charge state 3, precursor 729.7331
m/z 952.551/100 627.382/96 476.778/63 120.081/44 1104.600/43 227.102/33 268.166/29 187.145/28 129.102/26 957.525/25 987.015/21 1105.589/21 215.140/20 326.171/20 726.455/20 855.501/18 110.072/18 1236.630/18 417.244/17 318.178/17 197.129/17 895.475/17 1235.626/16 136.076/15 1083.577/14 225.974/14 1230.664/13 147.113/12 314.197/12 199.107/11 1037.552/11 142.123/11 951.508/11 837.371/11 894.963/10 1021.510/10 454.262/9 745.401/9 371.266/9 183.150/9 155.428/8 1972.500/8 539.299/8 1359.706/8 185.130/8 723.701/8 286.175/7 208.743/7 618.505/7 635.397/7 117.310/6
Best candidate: LTALSVDKEFMPEVPLVGNK (confident)
Formula: C99H163N23O30S | Error: +5.4 ppm | Bonds covered: 14 of 19 | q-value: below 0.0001 | Residues whose order the peaks leave open: S5-K8, P15-L16, G18-N19
Ion assignments: 952.551 = y9, 627.382 = y6, 476.778 = y9^2, 120.081 = imm F, 1104.600 = b10, 227.102 = PE internal, 268.166 = b3-H2O, 187.145 = a2, 129.102 = y1-H2O, 957.525 = b9, 987.015 = y18^2, 215.140 = b2, 326.171 = PEV internal, 726.455 = y7, 855.501 = y8, 1236.630 = b11 iso1, 417.244 = y4, 318.178 = y3, 197.129 = b2-H2O, 1235.626 = b11, 1083.577 = y10, 1230.664 = y11, 147.113 = y1, 314.197 = y6^2, 199.107 = PE-CO internal, 1037.552 = y19^2, 951.508 = y17^2, 894.963 = y16^2, 1359.706 = y12, 185.130 = AL internal, 286.175 = b3

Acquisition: This one is from Scophthalmus maximus. Digestion protease: trypsin. Peptides were fragmented with HCD and the spectra were recorded on Q Exactive HF.